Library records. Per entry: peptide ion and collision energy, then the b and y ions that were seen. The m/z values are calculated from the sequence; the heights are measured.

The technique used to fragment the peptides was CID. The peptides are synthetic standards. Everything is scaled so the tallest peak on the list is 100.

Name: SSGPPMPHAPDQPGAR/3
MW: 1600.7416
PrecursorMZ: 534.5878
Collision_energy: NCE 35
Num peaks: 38
175.071 5 b2
175.119 5 y1
200.619 1 y4++
232.093 1 b3
246.156 1 y2
303.178 1 y3
322.162 1 y6++
329.146 2 b4
370.688 5 y7++
396.179 1 b8++
400.230 5 y4
406.206 4 y8++
426.198 2 b5
431.697 3 b9++
474.736 3 y9++
480.224 1 b10++
523.262 35 y10++
528.289 60 y5
557.239 5 b6
588.783 5 y11++
601.767 3 b12++
637.309 69 y12++
643.316 1 y6
650.293 1 b13++
654.292 2 b7
678.804 2 b14++
685.835 34 y13++
714.322 100 b15++
714.346 100 y14++
740.369 7 y7
757.862 3 y15++
791.350 1 b8
811.406 2 y8
862.388 1 b9
959.440 1 b10
1045.517 1 y10
1176.558 1 y11
1202.526 1 b12

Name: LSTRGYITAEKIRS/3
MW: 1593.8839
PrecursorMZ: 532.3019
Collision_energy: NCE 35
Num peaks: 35
188.121 1 y3++
201.123 4 b2
252.169 4 y4++
258.150 1 b5++
262.151 5 y2
302.171 2 b3
316.690 3 y5++
339.682 3 b6++
352.208 10 y6++
375.235 24 y3
396.224 2 b7++
402.732 25 y7++
446.748 9 b8++
458.272 6 b4
459.274 7 y8++
482.267 9 b9++
503.330 100 y4
515.294 19 b5
546.788 2 b10++
569.317 4 y10++
632.373 37 y5
647.367 2 y11++
667.377 6 b12++
678.357 23 b6
697.891 14 y12++
703.410 32 y6
741.407 15 y13++
745.428 5 b13++
791.441 23 b7
804.457 23 y7
892.489 8 b8
917.541 2 y8
963.526 8 b9
1080.605 1 y9
1092.568 8 b10

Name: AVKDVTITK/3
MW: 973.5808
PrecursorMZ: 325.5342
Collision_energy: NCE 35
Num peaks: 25
124.584 1 y2++
147.113 3 y1
150.108 1 b3++
171.113 16 b2
181.126 12 y3++
207.621 1 b4++
231.650 21 y4++
248.160 27 y2
257.155 4 b5++
281.184 1 y5++
299.208 16 b3
307.679 53 b6++
338.697 1 y6++
361.245 78 y3
364.221 4 b7++
402.745 100 y7++
414.235 10 b4
452.279 17 y8++
462.292 17 y4
513.303 18 b5
561.361 1 y5
614.351 10 b6
676.388 1 y6
727.435 1 b7
828.483 1 b8

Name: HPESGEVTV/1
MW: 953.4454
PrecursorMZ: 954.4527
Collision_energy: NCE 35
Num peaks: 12
318.202 2 y3
364.162 3 b3
447.245 1 y4
451.194 1 b4
504.266 2 y5
508.215 2 b5
591.298 7 y6
637.258 14 b6
720.341 32 y7
736.326 55 b7
817.394 100 y8
837.374 29 b8

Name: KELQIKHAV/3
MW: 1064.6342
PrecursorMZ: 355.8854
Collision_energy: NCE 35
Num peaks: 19
118.086 7 y1
189.123 12 y2
250.147 1 b4++
258.145 2 b2
284.184 2 y5++
326.182 3 y3
348.214 1 y6++
370.737 1 b6++
371.229 1 b3
404.756 10 y7++
439.266 18 b7++
454.277 4 y4
469.277 51 y8++
474.785 100 b8++
499.287 2 b4
567.361 3 y5
612.372 2 b5
695.420 1 y6
740.466 2 b6

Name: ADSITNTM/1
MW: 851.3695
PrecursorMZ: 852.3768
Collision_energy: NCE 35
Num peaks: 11
251.106 1 y2
274.103 1 b3
365.149 2 y3
387.187 3 b4
466.197 19 y4
488.235 13 b5
579.281 4 y5
602.278 26 b6
666.313 6 y6
703.326 100 b7
781.340 1 y7

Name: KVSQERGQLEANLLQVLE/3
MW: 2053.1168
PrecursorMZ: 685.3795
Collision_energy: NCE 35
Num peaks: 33
222.134 1 b4++
228.171 1 b2
261.145 6 y2
315.203 1 b3
360.213 2 y3
393.217 1 b7++
443.261 1 b4
457.246 1 b8++
488.271 2 y4
513.788 1 b9++
572.304 1 b5
578.309 1 b10++
601.356 1 y5
613.828 1 b11++
670.849 2 b12++
714.440 1 y6
727.392 6 b13++
728.405 1 b6
783.934 12 b14++
806.439 1 y14++
828.483 1 y7
847.963 41 b15++
870.468 1 y15++
897.497 100 b16++
913.485 1 b8
954.039 47 b17++
963.518 1 y17++
1026.569 1 b9
1028.562 1 y9
1141.646 1 y10
1155.612 1 b10
1226.649 1 b11
1269.705 1 y11

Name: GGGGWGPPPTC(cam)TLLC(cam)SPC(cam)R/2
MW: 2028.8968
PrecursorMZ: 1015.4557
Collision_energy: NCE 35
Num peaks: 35
335.150 1 y2
415.172 3 b5
432.202 10 y3
472.194 4 b6
519.234 22 y4
569.247 3 b7
634.283 1 y10++
666.299 2 b8
679.265 23 y5
682.810 2 y11++
731.336 18 y12++
763.352 1 b9
779.862 100 y13++
792.349 19 y6
808.373 62 y14++
864.400 3 b10
901.413 12 y15++
905.433 9 y7
929.923 2 y16++
958.434 8 y17++
986.945 3 y18++
1006.481 27 y8
1024.431 1 b11
1125.478 2 b12
1166.511 7 y9
1238.562 4 b13
1267.559 2 y10
1351.646 6 b14
1364.612 7 y11
1461.665 16 y12
1511.677 7 b15
1558.717 14 y13
1598.709 5 b16
1615.739 9 y14
1855.792 1 b18

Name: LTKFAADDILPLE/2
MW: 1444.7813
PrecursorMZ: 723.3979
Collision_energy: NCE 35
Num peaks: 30
215.139 1 b2
261.145 3 y2
343.234 1 b3
358.197 54 y3
374.205 1 b7++
431.719 1 b8++
471.281 13 y4
488.261 1 b9++
490.302 2 b4
544.803 1 b10++
561.340 5 b5
584.365 2 y5
593.329 5 b11++
616.332 1 y11++
632.377 5 b6
649.871 7 b12++
666.856 1 y12++
699.392 2 y6
747.404 6 b7
814.419 2 y7
862.430 3 b8
885.456 4 y8
956.494 2 y9
975.515 17 b9
1088.599 100 b10
1103.562 3 y10
1185.651 1 b11
1231.657 1 y11
1298.735 1 b12
1332.705 1 y12

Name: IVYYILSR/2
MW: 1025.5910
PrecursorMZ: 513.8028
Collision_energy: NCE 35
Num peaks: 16
175.119 1 y1
213.160 22 b2
262.151 11 y2
326.195 1 y5++
375.235 10 y3
376.223 9 b3
407.727 8 y6++
457.261 1 y7++
488.319 10 y4
539.286 5 b4
651.382 15 y5
652.370 11 b5
765.455 13 b6
814.446 100 y6
852.487 2 b7
913.514 2 y7

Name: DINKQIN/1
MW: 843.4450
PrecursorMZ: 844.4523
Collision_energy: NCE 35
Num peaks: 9
246.145 1 y2
343.161 6 b3
374.203 2 y3
471.256 14 b4
502.298 5 y4
599.315 41 b5
616.341 10 y5
712.399 100 b6
729.425 13 y6

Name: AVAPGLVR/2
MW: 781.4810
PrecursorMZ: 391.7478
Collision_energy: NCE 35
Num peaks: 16
171.113 45 b2
175.119 2 y1
242.150 47 b3
271.176 45 y5++
274.187 2 y2
306.695 95 y6++
339.203 2 b4
356.229 2 y7++
387.271 1 y3
396.224 1 b5
444.293 2 y4
509.308 2 b6
541.346 100 y5
608.377 1 b7
612.383 84 y6
711.451 1 y7